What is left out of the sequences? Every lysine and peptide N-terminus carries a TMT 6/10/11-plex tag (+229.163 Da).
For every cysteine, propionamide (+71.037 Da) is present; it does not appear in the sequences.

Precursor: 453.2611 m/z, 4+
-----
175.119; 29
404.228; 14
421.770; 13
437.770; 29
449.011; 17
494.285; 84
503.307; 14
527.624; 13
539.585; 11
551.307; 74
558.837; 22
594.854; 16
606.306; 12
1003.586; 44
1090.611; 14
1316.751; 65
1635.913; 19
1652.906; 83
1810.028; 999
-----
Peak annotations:
175.12 → y1 +R
494.29 → y3 +YR
404.23 → y6^2 +IAE
437.77 → b4^2
1003.59 → b5 +E
558.84 → b6^2 +I
1316.75 → b8 +AE
1635.91 → b10 +YR
606.31 → y4-NH3
1810.03 → parent
Best candidate: SAKEEIAEYRR
Confidence in the match: 99%
Mods: only the fixed ones
Molecular formula: C73[13C]8H134N20[15N]2O24
Theoretical neutral mass: 1809.0150 Da
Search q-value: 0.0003
Protein: Neurofilament medium polypeptide (Nefm, P08553)
Residues: 310-320
Species: Mus musculus
Residues the ladder does not order: S1-E4, A7-E8, Y9-R10

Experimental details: Species sampled: Mus musculus. Sample conditions: material: brain myelin; mixed conditions: wild type and FA2H knockout at 6, 13 and 17 months. The sample was digested using trypsin. Measurements were performed with LTQ Orbitrap Velos as the instrument. Fragment peaks have been charge-reduced to 1+ wherever their charge could be determined.